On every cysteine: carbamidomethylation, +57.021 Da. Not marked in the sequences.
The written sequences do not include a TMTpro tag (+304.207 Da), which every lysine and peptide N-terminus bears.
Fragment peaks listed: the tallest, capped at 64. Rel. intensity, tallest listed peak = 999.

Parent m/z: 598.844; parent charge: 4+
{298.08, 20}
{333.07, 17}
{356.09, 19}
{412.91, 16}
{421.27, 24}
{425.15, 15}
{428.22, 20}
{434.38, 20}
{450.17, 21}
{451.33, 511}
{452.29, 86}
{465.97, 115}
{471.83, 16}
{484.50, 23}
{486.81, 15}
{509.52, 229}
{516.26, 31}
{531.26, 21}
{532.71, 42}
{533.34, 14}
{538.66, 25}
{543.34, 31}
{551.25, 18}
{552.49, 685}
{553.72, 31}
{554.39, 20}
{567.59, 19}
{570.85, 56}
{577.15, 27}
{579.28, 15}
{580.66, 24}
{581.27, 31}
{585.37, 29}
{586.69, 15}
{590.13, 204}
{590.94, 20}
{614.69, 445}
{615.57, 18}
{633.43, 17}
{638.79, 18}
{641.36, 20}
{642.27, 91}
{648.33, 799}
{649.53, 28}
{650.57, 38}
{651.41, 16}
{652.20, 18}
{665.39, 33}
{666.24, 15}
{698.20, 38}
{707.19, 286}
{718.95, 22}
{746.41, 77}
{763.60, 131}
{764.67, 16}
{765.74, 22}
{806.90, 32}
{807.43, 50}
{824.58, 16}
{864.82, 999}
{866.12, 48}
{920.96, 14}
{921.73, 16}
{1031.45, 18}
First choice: NGGLGHMNITLLSDITK (very strong, 99%)
Mods: only the fixed ones
Molecular formula: C92[13C]14H180N24[15N]4O31S
Monoisotopic mass: 2391.3441 Da
Bond coverage: 8 of 16
Neutral mass: 2391.347 Da
Residues the ladder does not order: N1-N8, I9-T10
Ions assigned:
m/z 451.33: y1
m/z 552.49: y2
m/z 665.39: y3
m/z 543.34: b8++
m/z 650.57: b10++
m/z 707.19: b11++
m/z 763.60: b12++
m/z 806.90: b13++
m/z 864.82: b14++
m/z 516.26: b3-NH3
m/z 648.33: y3-NH3 or b16+++
m/z 452.29: y1 13C
m/z 666.24: y3 13C

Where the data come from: Sampled organism(s): Mus musculus. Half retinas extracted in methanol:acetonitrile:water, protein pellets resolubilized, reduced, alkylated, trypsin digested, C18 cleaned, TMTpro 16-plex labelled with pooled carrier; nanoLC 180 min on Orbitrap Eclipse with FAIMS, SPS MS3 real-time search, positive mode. Experimental condition: material: retina; mixed conditions: nine mouse strains at 4, 12 and 18 months, both sexes, plus pooled carrier channel. Enzyme used for proteolysis: trypsin. Spectra from Orbitrap Eclipse, fragmentation method CID. The fragment scans are low resolution (about ±0.5 m/z).